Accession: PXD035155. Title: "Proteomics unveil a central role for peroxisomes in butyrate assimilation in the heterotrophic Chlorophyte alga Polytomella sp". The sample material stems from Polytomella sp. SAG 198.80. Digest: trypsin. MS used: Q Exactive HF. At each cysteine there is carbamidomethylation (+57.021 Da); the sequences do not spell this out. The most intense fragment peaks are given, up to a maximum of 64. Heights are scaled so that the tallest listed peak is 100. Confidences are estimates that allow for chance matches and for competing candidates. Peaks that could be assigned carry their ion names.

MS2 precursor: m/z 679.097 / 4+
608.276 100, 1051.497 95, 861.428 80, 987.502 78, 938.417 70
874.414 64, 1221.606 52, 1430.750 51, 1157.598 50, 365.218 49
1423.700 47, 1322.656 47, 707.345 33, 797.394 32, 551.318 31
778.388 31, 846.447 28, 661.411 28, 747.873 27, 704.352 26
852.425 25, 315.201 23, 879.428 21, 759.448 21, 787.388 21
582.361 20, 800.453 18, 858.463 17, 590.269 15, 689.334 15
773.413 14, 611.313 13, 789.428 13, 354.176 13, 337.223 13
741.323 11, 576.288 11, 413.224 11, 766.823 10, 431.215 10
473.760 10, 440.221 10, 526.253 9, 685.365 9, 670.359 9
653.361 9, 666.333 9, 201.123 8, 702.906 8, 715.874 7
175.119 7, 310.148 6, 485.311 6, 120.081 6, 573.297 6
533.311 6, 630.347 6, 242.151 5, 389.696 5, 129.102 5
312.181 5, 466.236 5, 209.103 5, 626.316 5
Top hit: none found
Neutral mass: 2712.359 Da